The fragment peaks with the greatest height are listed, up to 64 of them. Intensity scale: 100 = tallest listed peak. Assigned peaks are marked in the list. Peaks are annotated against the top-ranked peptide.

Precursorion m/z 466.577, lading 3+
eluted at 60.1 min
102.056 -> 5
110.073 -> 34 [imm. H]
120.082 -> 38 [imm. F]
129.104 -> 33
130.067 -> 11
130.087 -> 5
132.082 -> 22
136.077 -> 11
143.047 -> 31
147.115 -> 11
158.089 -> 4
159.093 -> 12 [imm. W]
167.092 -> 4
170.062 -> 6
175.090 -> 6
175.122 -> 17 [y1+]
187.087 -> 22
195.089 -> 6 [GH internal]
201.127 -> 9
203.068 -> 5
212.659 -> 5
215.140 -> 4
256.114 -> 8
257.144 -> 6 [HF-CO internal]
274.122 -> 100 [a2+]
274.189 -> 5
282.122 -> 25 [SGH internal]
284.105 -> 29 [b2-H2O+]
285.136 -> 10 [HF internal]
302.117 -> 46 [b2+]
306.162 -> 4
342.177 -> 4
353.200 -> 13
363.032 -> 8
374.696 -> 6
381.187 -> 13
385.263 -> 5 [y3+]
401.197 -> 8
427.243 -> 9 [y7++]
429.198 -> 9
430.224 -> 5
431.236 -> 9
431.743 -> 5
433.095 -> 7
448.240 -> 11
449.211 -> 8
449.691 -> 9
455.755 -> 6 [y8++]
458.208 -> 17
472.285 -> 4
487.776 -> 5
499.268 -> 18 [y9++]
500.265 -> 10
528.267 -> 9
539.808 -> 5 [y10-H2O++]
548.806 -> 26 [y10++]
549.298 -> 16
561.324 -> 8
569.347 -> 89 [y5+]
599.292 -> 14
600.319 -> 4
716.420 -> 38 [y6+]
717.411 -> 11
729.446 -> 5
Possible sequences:
- DWVSGHFPSPIR, 99%
Elemental formula: C65H92N18O17
Calculated mass: 1396.6888 Da
Backbone bonds with an ion: 8 of 11
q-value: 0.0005
From protein: DNA polymerase delta catalytic subunit (POLD1, P28340)
Protein's organism: Homo sapiens
Measured neutral mass: 1396.709 Da
Cleavage: one end was not made by the enzyme

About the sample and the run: Species sampled: Homo sapiens. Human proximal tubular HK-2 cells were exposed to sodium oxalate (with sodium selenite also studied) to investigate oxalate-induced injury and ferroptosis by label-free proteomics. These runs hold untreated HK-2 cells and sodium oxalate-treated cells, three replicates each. Conditions of this sample: strain: HK-2; material: cells. Digestion of the proteins employed trypsin. The instrument in this experiment was Q Exactive; ions were fragmented by HCD.